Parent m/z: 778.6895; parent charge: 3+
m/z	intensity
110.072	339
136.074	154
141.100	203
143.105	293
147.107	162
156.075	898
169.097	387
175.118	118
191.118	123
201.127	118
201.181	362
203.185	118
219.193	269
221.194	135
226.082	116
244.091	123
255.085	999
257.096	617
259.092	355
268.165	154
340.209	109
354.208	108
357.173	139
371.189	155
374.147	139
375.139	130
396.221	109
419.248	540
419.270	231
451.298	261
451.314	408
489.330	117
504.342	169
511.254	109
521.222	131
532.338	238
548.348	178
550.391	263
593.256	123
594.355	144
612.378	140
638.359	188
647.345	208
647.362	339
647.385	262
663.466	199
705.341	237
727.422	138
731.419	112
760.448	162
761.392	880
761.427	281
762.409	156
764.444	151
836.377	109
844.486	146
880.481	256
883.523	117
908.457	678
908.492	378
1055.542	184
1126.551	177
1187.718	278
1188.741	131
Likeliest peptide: (itraq8)-NIDNFFAENEMLAFSMH - secure
PTMs: an iTRAQ 8-plex tag on the N-terminus; Molecular formula: C97[13C]7H152N25[15N]O31S2; Monoisotopic mass: 2333.0763 Da; Precursor error: -12.7 ppm; Cleavages seen: 10 of 16; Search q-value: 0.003; Source protein: Catalase (Ahy_A08g037744, A0A445BRP0); Observed mass: 2333.047 Da; Peptide ends: one end was not made by the enzyme
Explained peaks: 156.075 is y1 | 374.147 is y3 | 521.222 is y4 | 705.341 is y6 | 836.377 is y7 | 419.248 is b1 | 532.338 is b2 | 647.362 is b3 | 908.492 is b5 | 1055.542 is b6 | 504.342 is a2 | 880.481 is a5 | 110.072 is imm(H)

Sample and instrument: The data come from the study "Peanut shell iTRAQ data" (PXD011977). The specimen is from Arachis hypogaea. Digested with trypsin. Data were collected on TripleTOF 5600.